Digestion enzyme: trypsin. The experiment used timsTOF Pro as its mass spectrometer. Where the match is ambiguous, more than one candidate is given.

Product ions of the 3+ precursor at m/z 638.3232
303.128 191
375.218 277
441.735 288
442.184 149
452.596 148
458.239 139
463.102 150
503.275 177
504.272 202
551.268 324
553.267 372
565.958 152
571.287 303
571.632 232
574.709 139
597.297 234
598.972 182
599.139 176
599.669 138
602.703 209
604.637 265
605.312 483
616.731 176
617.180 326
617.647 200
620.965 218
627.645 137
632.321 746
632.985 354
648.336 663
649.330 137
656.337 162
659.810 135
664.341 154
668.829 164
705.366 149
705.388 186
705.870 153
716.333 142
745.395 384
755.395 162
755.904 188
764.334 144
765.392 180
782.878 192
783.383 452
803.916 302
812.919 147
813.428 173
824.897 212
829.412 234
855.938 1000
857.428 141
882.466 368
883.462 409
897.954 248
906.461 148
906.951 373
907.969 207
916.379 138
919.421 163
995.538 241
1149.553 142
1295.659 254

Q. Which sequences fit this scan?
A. TTSNTLHYIHIEQLDK
Estimated confidence: almost certain
Lower-ranked matches: nothing close

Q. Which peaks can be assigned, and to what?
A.
ion	m/z
y3	375.218
y4	503.275
y5	632.321
y6	745.395
y7	882.466
y7++	441.735
y8	995.538
y10	1295.659
y10++	648.336
y12++	755.395
y14++	855.938
y15++	906.461
y15+++	604.637
y9-NH3++	571.287
y13-NH3++	803.916
y15-NH3++	897.954
int(TSN)	303.128
int(HYIH)	551.268
y7 13C	883.462